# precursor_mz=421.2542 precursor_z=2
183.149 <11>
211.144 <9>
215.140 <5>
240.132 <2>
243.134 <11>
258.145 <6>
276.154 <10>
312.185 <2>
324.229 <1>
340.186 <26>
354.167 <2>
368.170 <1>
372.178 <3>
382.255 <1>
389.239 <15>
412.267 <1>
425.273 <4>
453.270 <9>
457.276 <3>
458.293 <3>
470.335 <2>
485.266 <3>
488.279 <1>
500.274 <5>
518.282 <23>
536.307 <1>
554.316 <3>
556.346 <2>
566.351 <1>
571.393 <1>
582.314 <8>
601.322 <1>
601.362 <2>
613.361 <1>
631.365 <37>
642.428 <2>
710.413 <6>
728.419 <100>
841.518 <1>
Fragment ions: {"276.15": "y2+", "389.24": "y3+", "518.28": "y4+", "631.37": "y5+", "728.42": "y6+", "211.14": "b2+", "324.23": "b3+", "453.27": "b4+", "566.35": "b5+", "258.15": "y2-H2O+", "500.27": "y4-H2O+", "613.36": "y5-H2O+", "710.41": "y6-H2O+", "183.15": "a2+", "425.27": "a4+", "215.14": "int LE-CO", "243.13": "int LE", "340.19": "int PLE", "354.17": "int ELE-H2O", "372.18": "int ELE", "582.31": "int PLELE"}
Putative peptide: LPLELEK
ID confidence: 99%
Modifications: none
Formula: C39H68N8O12
Matched intensity: 90%
Bonds covered: 5 of 6
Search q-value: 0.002
Protein match: Phenylalanine-4-hydroxylase (Pah, P04176)
Precursor neutral mass: 840.494 Da
Termini: one end was not made by the enzyme
Order taken from the database: E6-K7

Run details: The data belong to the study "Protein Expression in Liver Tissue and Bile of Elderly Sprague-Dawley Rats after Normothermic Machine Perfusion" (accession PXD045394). Biological source: Rattus norvegicus. Experimental condition: strain: Sprague-Dawley; material: liver tissue. Proteolytic enzyme: trypsin. The spectra were recorded on impact II.